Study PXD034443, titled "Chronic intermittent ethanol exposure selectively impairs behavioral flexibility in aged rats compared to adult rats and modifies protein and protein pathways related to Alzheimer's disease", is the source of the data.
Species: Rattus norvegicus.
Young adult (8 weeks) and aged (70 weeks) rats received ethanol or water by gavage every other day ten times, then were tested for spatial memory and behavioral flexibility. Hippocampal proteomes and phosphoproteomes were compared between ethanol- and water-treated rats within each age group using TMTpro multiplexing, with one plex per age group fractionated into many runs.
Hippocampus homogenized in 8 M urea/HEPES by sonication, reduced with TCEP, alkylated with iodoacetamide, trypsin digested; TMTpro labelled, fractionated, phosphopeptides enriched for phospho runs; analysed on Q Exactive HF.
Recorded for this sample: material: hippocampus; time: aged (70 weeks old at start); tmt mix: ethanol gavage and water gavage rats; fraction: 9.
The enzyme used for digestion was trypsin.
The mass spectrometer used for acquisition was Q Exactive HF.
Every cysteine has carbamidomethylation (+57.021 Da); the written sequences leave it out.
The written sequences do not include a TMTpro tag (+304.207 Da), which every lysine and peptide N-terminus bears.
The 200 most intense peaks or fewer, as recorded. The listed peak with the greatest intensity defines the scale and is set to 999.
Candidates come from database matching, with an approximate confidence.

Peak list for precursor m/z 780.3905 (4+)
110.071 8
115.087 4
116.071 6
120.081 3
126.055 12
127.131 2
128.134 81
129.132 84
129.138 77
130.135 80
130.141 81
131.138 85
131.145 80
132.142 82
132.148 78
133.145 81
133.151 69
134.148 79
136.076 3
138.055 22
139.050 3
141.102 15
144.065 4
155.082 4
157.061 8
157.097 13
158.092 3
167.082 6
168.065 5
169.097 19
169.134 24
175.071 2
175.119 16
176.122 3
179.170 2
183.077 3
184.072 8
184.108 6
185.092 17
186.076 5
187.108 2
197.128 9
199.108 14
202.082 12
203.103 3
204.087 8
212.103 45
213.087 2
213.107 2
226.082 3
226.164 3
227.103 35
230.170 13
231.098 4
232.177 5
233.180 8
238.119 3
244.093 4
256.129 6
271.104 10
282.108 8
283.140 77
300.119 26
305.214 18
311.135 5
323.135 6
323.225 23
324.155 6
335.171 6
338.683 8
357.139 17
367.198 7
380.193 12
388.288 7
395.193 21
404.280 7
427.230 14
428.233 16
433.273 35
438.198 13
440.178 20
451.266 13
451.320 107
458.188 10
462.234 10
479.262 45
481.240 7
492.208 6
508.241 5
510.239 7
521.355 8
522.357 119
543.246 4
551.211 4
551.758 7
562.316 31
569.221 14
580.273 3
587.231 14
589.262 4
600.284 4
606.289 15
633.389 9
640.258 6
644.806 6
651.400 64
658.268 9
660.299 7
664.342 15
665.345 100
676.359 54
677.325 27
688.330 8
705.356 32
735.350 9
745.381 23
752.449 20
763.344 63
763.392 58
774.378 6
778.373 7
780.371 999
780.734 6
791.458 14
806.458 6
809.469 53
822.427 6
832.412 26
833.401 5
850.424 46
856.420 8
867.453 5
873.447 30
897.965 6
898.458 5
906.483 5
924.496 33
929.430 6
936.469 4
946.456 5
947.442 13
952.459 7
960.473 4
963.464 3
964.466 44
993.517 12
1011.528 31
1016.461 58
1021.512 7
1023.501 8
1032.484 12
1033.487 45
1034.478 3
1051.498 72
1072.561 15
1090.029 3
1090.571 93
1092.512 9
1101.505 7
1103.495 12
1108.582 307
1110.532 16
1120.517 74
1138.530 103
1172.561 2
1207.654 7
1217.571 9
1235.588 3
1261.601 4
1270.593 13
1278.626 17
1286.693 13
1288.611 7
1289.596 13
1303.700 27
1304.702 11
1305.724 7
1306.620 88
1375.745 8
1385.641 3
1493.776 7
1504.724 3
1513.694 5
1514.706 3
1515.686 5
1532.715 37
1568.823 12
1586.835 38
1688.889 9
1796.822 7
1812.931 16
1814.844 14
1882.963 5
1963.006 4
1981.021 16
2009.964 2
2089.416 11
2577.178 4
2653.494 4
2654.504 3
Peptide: QENSSNSSPAPEPNAPVPSDGTEAK, high, 99%
Modified residues: only the fixed ones
Chemical formula: C118[13C]14H210N32[15N]4O50
Error: -0.6 ppm
Share of listed intensity explained: 62%
Bond coverage: 22 of 24
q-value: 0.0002
Source protein: B-cell CLL/lymphoma 7 protein family member A (Bcl7a, A0A0G2K1R2)
Position in protein: 107-131
Organism: Rattus norvegicus
Order not fixed by the main ion series: P11-E12, P13-N14
Peak identities:
reporter ion	127.131
reporter ion	128.134
reporter ion	129.132
reporter ion	129.138
reporter ion	130.135
reporter ion	130.141
reporter ion	131.138
reporter ion	131.145
reporter ion	132.142
reporter ion	132.148
reporter ion	133.145
reporter ion	133.151
reporter ion	134.148
internal PA-CO	141.102
internal SS-H2O	157.061
internal SP-CO	157.097
internal SP-H2O	167.082
internal PA	169.097
internal PV-CO	169.134
internal SS	175.071
internal NS-H2O	184.072
internal PN-CO	184.108
internal SP	185.092
internal PV	197.128
internal PE-CO	199.108
internal NS	202.082
internal TE-CO	203.103
internal PN	212.103
internal TE-H2O	213.087
internal PN 13C	213.107
internal EN-H2O	226.082
y1++	226.164
internal PE	227.103
internal TE	231.098
internal SPA-H2O	238.119
internal EN	244.093
internal SPA	256.129
internal PSD-H2O	282.108
internal PNA	283.140
internal PSD	300.119
tag ion	305.214
internal PEP	324.155
internal PSDG	357.139
internal PNAP	380.193
internal PAPE	395.193
b1	433.273
internal PEPN	438.198
y1	451.320
internal PSDGT	458.188
internal PNAPV	479.262
y2	522.357
b2	562.316
internal PSDGTE	587.231
internal PAPEPN	606.289
y3-H2O	633.389
y3	651.400
b3	676.359
y4	752.449
b4	763.392
y5-H2O	791.458
y5	809.469
a5	822.427
b5-H2O	832.412
b5-NH3	833.401
b5	850.424
y15-H2O++	897.965
y6-H2O	906.483
y6	924.496
a6	936.469
b6-H2O	946.456
b6-NH3	947.442
b6	964.466
y7-H2O	993.517
y7	1011.528
a7	1023.501
b7-H2O	1033.487
b7-NH3	1034.478
b7	1051.498
y8-H2O	1090.571
y8	1108.582
a8	1110.532
b8-H2O	1120.517
b8	1138.530
y9	1207.654
b9-H2O	1217.571
b9	1235.588
a10	1278.626
y10-H2O	1286.693
b10-H2O	1288.611
b10-NH3	1289.596
b10	1306.620
y11	1375.745
a12	1504.724
b12-NH3	1515.686
b12	1532.715
y13-H2O	1568.823
y13	1586.835
b15-H2O	1796.822
y15	1812.931
b15	1814.844
y17-H2O	1963.006
y17	1981.021